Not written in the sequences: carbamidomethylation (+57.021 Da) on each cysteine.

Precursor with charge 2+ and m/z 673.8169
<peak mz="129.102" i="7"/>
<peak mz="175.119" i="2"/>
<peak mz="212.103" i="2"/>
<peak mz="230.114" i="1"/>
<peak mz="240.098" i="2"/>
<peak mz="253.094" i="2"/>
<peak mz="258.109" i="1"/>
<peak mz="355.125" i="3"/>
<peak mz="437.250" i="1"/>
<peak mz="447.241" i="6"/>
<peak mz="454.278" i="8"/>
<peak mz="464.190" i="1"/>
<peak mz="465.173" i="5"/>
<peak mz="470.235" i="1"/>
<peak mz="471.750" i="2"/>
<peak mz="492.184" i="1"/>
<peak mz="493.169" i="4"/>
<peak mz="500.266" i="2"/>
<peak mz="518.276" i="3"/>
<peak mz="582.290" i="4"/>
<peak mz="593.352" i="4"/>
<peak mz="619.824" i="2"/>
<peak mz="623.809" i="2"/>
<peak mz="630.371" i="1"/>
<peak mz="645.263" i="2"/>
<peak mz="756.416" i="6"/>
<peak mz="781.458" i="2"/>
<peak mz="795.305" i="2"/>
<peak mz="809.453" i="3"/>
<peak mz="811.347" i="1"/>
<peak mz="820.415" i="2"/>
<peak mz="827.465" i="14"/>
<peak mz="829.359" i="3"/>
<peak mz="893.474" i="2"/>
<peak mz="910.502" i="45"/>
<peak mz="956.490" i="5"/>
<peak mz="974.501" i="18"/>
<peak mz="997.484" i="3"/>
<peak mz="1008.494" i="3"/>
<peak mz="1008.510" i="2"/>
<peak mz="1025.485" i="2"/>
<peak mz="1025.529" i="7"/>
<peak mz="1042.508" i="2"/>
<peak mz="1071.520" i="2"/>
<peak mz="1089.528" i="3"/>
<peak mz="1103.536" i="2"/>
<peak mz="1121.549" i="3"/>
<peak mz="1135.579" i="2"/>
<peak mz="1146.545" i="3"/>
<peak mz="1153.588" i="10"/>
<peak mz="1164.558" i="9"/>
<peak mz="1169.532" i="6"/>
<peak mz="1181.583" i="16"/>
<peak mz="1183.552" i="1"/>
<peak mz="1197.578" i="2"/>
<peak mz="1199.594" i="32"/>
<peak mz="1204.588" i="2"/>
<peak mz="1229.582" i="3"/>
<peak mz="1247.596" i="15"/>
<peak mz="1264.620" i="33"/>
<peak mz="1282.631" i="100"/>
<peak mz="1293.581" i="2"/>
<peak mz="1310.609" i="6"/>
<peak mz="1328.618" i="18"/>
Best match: QEDHYRPVRM[Oxidation]
Estimated probability: 0.99
Also possible: none in contention
Calculated monoisotopic mass: 1345.6197 Da
Mass error: -0.3 ppm
Matched intensity: 33%
Source protein: Cytochrome b-c1 complex subunit 1, mitochondrial (ucr-1, P98080)
Protein positions: 210-219
Organism: Caenorhabditis elegans
Neutral mass: 1345.619 Da
Peptide ends: one end was not made by the enzyme
Order not shown by the fragments: Q1-E2, H4-R6, P7-V8
Identified fragments: {"a2": 230.114, "b2-H2O": 240.098, "b2": 258.109, "b3-H2O": 355.125, "y4-CH4SO": 454.278, "b4-H2O": 492.184, "b4-NH3": 493.169, "y4-H2O": 500.266, "y4": 518.276, "b9-H2O(2+)": 582.290, "b6-H2O": 811.347, "y6-NH3": 820.415, "b6": 829.359, "y7-CH4SO": 910.502, "y7": 974.501, "a8": 997.484, "b8": 1025.485, "y8-CH4SO": 1025.529, "y8-H2O": 1071.520, "y8": 1089.528, "a9": 1153.588, "b9-NH3": 1164.558, "b9": 1181.583}

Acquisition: Sampled organism(s): Caenorhabditis elegans. Experimental condition: strain: syp-4::ha(ie29); gfp::cosa-1(meIs8); genotype: HA-tagged SYP-4, GFP-tagged COSA-1; material: meiotic nuclei from germline; time: young adult (48 hours after L1); medium: peptone-enriched nematode growth medium with E. coli OP50; treatment: bait: anti-HA antibody (SYP-4::HA); extract: anti-HA immunoprecipitation, in-gel digestion. The peptides come from proteins digested with chymotrypsin.